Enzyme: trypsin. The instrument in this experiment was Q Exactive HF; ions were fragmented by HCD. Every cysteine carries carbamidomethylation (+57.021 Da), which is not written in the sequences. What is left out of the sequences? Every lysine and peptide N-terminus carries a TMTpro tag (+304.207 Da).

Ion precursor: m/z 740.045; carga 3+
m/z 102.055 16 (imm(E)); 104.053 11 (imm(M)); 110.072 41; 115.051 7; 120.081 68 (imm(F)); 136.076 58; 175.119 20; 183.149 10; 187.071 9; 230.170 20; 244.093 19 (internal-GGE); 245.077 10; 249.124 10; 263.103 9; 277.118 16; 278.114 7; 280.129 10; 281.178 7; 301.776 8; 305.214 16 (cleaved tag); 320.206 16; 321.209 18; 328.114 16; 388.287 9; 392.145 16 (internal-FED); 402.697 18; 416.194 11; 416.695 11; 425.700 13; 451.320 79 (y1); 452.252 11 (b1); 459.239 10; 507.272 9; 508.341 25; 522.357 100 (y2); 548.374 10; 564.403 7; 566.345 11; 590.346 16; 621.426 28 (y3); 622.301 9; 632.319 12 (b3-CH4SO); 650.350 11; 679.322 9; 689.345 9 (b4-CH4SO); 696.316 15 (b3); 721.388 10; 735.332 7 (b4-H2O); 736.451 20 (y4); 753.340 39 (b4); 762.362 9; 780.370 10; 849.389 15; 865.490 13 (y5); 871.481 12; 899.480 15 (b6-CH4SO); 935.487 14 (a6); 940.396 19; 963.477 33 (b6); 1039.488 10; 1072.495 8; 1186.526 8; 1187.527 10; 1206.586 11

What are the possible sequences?
M(+15.99)EDGPIGGEFEDVAK
Reliability: 99%

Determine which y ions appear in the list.
y1, y2, y3, y4 and y5.

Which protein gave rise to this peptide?
Glycine-rich RNA-binding protein 3, mitochondrial (RBG3, Q9FNR1), residues 293 to 307; it is shared, with other genes numbering 1.

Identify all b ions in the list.
b1, b3, b4 and b6.